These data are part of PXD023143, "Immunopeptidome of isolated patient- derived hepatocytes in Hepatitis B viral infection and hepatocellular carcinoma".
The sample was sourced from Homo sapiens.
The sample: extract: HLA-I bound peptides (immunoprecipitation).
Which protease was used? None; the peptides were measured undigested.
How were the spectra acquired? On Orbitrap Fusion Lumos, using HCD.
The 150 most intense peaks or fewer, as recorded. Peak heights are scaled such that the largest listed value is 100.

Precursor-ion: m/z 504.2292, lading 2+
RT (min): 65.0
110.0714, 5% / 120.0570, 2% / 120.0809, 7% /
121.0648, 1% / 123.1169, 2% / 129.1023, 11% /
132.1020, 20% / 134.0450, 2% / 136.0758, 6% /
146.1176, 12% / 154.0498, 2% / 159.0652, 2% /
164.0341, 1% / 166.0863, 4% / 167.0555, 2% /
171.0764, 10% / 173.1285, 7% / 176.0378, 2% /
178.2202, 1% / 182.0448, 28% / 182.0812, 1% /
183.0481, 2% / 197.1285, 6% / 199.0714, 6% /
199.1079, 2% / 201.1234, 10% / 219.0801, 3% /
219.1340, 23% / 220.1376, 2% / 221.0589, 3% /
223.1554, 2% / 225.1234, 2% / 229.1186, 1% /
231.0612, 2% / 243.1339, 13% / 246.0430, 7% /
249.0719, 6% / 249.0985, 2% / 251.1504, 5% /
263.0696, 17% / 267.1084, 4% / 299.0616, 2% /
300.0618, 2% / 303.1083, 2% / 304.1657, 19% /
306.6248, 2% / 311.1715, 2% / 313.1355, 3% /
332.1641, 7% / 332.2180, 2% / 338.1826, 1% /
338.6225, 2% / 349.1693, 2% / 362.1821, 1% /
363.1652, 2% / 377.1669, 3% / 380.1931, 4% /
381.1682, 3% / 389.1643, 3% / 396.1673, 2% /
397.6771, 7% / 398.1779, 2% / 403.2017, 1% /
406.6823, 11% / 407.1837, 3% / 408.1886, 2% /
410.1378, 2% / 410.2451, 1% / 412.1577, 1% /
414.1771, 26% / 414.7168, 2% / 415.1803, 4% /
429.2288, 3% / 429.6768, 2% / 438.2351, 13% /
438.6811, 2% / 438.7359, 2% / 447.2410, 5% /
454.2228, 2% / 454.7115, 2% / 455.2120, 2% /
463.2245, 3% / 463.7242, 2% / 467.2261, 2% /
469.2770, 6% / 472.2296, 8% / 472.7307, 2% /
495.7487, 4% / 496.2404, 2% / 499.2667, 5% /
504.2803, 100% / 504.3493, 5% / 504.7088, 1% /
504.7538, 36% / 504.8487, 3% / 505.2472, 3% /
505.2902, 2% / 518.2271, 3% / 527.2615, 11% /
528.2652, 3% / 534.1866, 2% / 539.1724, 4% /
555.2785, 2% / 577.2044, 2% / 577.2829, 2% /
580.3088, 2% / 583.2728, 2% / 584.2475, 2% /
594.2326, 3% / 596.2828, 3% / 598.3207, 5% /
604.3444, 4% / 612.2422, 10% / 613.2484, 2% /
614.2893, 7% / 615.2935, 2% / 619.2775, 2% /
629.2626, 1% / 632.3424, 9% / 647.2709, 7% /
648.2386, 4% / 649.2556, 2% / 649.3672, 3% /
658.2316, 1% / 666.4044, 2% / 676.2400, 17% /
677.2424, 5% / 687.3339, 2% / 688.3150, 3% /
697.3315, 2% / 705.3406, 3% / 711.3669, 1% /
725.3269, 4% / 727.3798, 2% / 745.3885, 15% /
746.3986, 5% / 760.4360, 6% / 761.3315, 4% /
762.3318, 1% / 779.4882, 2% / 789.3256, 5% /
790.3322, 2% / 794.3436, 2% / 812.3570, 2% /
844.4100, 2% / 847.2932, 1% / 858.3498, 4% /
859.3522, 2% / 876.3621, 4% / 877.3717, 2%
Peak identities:
110.07,H immonium
120.08,F immonium
132.10,y1
199.07,b2-CH4SO
201.12,y2-H2O
219.13,y2
220.14,y2 isotope
263.07,b2
332.22,y3
338.18,int HIS
338.62,b5++
362.18,int EHI-H2O
380.19,int EHI
396.17,int FEH-H2O
410.14,b3
414.18,int FEH
415.18,int FEH isotope
429.68,b7-H2O++
438.68,b7++
467.23,int EHIS
469.28,y4
472.23,prec-CH4SO++
472.73,prec-CH4SO++ isotope
527.26,int FEHI
528.27,int FEHI isotope
580.31,y5-H2O
598.32,y5
612.24,b5-CH4SO
613.25,b5-CH4SO isotope
658.23,b5-H2O
676.24,b5
677.24,b5 isotope
725.33,b6-CH4SO
727.38,y6-H2O
745.39,y6
746.40,y6 isotope
761.33,a6
762.33,a6 isotope
789.33,b6
790.33,b6 isotope
812.36,b7-CH4SO
858.35,b7-H2O
859.35,b7-H2O isotope
876.36,b7
877.37,b7 isotope
Peptide candidates:
1. DM(ox)FEHISL | high, 99%
PTMs: oxidation on M2
Monoisotopic mass: 1006.4430 Da
Precursor mass error: +0.9 ppm
Share of listed intensity explained: 34%
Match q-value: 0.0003
Measured neutral mass: 1006.444 Da